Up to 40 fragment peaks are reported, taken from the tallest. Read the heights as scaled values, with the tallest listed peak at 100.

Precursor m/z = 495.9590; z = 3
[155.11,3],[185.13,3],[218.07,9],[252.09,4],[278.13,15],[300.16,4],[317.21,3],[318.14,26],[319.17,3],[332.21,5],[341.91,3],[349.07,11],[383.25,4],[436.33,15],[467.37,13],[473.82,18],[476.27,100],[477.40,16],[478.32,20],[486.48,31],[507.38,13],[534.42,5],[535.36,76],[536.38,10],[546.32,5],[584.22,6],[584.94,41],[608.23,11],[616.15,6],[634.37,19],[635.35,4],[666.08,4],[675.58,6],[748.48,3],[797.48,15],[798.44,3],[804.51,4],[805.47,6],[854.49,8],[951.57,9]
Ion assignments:
  476.27 y8 2+
  535.36 b5
  584.94 b11 2+
  318.14 y2
  436.33 b4
  797.48 y6
  467.37 y8-H2O 2+
  507.38 a5
  536.38 b5 M+1
  951.57 y8
  854.49 y7
  546.32 y4
  804.51 b8
  300.16 y2-H2O
  798.44 y6 M+1
  155.11 y1
Match: R[Label:13C(6)15N(4)]VIGVPGDK[Label:13C(6)15N(2)]VEYK[Label:13C(6)15N(2)]
Confidence: very strong
Formula: C48[13C]18H110N10[15N]8O19; Bonds covered: 8 of 12; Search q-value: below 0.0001; Residues whose order the peaks leave open: R1-G4, V10-E11

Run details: Sample species: Staphylococcus aureus subsp. aureus str. Newman. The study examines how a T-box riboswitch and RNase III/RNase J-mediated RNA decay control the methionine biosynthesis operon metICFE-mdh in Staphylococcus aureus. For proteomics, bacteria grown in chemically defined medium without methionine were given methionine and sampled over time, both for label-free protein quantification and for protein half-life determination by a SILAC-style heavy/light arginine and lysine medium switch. Sample details: strain: Newman; material: cells; medium: chemically defined medium without methionine; treatment: methionine addition after methionine deprivation; dose: 10 mM methionine. enzyme=trypsin. Fragment tolerance: 0.5 m/z.